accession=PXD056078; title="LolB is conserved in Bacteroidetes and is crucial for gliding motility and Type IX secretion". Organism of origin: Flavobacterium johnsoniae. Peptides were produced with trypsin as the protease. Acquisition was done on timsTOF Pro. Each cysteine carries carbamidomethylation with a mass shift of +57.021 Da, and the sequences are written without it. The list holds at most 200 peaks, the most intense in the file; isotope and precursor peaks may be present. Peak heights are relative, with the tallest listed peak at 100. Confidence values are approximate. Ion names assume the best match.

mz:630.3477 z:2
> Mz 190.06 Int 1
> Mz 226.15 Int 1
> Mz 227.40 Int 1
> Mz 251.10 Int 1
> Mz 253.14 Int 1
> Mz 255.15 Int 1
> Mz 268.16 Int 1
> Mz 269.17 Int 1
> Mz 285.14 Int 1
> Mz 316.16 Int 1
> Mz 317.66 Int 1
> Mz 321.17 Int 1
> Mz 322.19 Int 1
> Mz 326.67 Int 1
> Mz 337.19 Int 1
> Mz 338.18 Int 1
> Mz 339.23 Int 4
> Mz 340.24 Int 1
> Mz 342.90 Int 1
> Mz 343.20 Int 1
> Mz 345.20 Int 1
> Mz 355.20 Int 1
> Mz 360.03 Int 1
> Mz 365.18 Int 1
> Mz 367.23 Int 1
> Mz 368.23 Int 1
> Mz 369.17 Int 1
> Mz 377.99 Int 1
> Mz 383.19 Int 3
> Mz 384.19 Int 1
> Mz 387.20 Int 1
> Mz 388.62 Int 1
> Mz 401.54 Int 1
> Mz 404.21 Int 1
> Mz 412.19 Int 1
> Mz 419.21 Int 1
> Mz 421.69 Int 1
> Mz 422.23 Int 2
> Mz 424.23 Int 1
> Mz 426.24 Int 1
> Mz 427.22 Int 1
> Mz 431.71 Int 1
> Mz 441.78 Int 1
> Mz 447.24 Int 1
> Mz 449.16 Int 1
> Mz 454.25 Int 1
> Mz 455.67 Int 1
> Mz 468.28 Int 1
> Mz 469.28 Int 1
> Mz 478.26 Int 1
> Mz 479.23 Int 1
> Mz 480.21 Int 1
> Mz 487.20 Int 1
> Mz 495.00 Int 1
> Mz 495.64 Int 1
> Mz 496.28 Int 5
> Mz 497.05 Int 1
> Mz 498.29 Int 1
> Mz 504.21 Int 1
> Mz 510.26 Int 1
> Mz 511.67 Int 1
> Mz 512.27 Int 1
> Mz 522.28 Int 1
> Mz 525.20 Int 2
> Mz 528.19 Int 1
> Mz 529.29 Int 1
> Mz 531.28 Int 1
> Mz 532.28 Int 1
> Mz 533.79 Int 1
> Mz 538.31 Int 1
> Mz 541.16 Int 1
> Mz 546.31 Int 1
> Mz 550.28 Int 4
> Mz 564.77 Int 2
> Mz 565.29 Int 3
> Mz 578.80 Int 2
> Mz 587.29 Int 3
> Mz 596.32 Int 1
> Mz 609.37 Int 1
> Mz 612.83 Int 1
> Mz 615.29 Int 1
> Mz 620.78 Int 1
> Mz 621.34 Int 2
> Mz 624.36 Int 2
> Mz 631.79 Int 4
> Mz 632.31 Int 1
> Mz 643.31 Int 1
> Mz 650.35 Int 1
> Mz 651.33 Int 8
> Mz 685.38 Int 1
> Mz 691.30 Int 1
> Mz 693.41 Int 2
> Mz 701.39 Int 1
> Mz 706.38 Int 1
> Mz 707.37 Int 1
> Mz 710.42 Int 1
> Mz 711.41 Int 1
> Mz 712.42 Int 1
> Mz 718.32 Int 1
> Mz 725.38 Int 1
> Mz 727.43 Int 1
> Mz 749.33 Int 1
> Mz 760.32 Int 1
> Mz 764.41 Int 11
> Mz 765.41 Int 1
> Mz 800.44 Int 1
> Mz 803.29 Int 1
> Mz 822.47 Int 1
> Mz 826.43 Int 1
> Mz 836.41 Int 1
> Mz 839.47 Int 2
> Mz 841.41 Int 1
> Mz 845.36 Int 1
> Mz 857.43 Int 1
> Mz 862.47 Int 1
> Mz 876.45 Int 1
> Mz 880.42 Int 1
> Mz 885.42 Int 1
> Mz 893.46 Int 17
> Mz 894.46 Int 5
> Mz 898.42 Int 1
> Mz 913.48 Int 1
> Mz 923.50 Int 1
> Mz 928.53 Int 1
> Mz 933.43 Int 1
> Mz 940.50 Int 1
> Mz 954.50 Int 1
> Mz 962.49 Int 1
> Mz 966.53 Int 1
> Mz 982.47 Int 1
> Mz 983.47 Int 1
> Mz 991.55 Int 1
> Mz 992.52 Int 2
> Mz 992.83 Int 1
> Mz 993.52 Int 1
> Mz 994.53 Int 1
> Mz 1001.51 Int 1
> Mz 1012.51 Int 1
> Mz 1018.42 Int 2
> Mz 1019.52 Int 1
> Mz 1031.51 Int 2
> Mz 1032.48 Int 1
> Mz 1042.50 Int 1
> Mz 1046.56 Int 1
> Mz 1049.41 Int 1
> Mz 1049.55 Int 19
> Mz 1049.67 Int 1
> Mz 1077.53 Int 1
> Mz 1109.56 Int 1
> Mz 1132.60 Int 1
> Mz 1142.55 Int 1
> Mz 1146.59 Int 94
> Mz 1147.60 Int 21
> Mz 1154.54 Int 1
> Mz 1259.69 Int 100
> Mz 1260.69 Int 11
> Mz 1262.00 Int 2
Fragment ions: y3 at 321.17; y4 at 422.23; y5 at 550.28; y6 at 651.33; y7 at 764.41; y8 at 893.46; y8++ at 447.24; y9 at 992.52; y10 at 1049.55; y11 at 1146.59; b3 at 268.16; b4 at 367.23; b5 at 496.28; b6 at 609.37; b7 at 710.42; y4-H2O at 404.21; y6-NH3++ at 317.66; y11-NH3++ at 565.29; b5-H2O at 478.26; a5 at 468.28; prec-H2O++ at 621.34; prec at 1259.69; PGVE internal at 383.19; b3 13C at 269.17; a5 13C at 469.28; y7 13C at 765.41; y8 13C at 894.46; y9 13C at 993.52; y9 13C2 at 994.53; y11 13C at 1147.60; prec 13C at 1260.69
Proposed peptides: {"LPGVELTQTSSK": "almost certain, 99%"}
PTMs: none
Chemical formula: C54H94N14O20
Monoisotopic mass: 1258.6769 Da
Intensity explained: 76%
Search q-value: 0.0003
Observed mass: 1258.681 Da